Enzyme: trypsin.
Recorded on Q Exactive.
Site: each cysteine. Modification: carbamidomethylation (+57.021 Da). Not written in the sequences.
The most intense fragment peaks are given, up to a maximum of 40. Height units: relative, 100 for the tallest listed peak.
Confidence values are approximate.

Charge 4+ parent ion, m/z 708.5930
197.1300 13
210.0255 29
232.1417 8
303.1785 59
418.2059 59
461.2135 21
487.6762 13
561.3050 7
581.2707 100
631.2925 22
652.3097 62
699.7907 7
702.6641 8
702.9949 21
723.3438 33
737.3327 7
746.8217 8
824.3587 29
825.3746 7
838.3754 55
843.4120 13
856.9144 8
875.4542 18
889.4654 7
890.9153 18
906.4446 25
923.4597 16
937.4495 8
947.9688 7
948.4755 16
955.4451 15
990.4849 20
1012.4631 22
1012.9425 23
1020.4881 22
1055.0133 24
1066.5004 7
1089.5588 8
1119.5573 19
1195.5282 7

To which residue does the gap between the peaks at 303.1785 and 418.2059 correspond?
The distance between the peaks is 115.0274, which fits the residue mass of aspartate (D), 115.0269.

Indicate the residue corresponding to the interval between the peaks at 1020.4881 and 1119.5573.
The residue matching the gap of 99.0692 is valine (V), residue mass 99.0684.

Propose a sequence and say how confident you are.
* ANKMEYSPVVFEKLEEVDAAYDAGR - high, 99%

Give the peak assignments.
{"y5": 581.2707, "y6": 652.3097, "y4": 418.2059, "y3": 303.1785, "y8": 838.3754, "y7": 723.3438, "b7": 824.3587, "y16²⁺": 906.4446, "b18²⁺": 1055.0133, "b9": 1020.4881, "b8²⁺": 461.2135, "b10": 1119.5573, "int PV": 197.1300, "y2": 232.1417, "y9": 937.4495, "y15²⁺": 856.9144, "y11": 1195.5282, "y10": 1066.5004, "b6": 737.3327, "b16²⁺": 947.9688}

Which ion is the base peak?
m/z 581.2707: y5, the last 5 residues (YDAGR), charge 1+.